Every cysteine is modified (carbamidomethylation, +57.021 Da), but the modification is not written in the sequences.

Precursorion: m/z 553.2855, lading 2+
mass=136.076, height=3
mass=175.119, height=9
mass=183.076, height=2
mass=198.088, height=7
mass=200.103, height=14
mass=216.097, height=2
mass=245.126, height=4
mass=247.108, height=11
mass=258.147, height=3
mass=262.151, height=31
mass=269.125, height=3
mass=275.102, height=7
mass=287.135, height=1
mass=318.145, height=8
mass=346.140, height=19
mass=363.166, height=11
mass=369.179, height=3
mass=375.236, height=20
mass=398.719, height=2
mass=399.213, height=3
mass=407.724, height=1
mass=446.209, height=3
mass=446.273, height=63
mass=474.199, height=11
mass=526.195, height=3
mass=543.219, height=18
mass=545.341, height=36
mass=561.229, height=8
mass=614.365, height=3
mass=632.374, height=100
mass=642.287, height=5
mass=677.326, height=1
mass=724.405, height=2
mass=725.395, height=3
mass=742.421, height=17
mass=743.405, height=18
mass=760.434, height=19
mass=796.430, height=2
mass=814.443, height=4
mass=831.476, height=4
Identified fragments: 632.37 -> y6+, 446.27 -> y4+, 545.34 -> y5+, 262.15 -> y2+, 375.24 -> y3+, 760.43 -> y7+, 346.14 -> b3+, 543.22 -> b5-H2O+, 743.41 -> y7-NH3+, 742.42 -> y7-H2O+, 200.10 -> internal-AQ, 474.20 -> b4+, 363.17 -> internal-YAQ, 247.11 -> a2+, 175.12 -> y1+, 561.23 -> b5+, 318.15 -> a3+, 198.09 -> internal-QS-H2O, 275.10 -> b2+, 642.29 -> b6-H2O+, 245.13 -> y2-NH3+, 831.48 -> y8+, 814.44 -> y8-NH3+, 614.37 -> y6-H2O+, 258.15 -> internal-SVA, 269.13 -> internal-AQS-H2O, 136.08 -> imm(Y), 216.10 -> internal-QS, 407.72 -> y8-NH3++, 287.14 -> internal-AQS
Potential peptides: {"[-17.0265]-QYAQSVAISR": "secure, 99%"}
Monoisotopic mass: 1104.5564 Da
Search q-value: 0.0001
Protein's organism: Trichoplusia ni
Order not fixed by the main ion series: Q1-Y2

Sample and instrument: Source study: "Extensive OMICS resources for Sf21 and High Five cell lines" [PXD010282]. Species in the dataset: Spodoptera frugiperda and Trichoplusia ni. Cleaved with trypsin. Fragment peaks have been charge-reduced to 1+ wherever their charge could be determined.